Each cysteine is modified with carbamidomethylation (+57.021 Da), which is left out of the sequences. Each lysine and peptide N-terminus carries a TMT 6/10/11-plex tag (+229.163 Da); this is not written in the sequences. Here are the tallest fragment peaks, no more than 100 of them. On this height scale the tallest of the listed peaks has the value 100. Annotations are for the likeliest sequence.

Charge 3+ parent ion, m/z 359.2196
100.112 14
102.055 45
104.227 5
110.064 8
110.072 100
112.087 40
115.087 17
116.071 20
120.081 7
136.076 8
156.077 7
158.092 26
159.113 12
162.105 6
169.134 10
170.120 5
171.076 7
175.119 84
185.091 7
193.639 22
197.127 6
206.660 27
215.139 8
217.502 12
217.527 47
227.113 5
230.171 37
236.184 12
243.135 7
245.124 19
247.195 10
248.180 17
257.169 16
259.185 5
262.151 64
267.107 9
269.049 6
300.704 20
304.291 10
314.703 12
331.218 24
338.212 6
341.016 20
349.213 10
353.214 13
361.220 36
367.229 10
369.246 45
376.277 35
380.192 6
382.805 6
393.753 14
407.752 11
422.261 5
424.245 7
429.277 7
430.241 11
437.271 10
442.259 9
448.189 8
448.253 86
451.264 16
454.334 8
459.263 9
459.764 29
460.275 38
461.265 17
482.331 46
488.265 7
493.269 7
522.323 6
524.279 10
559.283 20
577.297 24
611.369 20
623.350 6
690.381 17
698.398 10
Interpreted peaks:
- 175.119: y1+
- 262.151: y2+
- 361.220: y3+
- 448.253: y4+
- 577.297: y5+
- 690.381: y6+
- 193.639: b1++
- 314.703: b3++
- 407.752: b5++
- 451.264: b6++
- 158.092: y1-NH3+
- 245.124: y2-NH3+
- 430.241: y4-H2O+
- 559.283: y5-H2O+
- 482.331: b2-NH3+
- 611.369: b3-NH3+
- 698.398: b4-NH3+
- 349.213: b4-H2O++
- 442.259: b6-H2O++
- 353.214: precursor-H2O+++
- 102.055: imm E
- 112.087: imm R-NH3
- 230.171: whole tag
Proposed sequence: RLESVSR
How sure: 99%
Other contenders: none
Calculated monoisotopic mass: 1074.6348 Da
Error: +2.0 ppm
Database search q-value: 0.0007

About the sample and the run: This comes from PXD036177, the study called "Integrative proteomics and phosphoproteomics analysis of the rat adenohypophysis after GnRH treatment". Organism of origin: Rattus norvegicus. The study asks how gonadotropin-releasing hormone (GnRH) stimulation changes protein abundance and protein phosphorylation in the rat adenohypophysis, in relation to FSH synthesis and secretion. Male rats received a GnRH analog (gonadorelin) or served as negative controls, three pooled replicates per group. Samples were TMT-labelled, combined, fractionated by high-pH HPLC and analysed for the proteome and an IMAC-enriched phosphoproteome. Sample details: material: adenohypophysis; multiplexed conditions: negative control and GnRH (gonadorelin) treated. Digestion protease: trypsin. The instrument in this experiment was Q Exactive HF; ions were fragmented by HCD.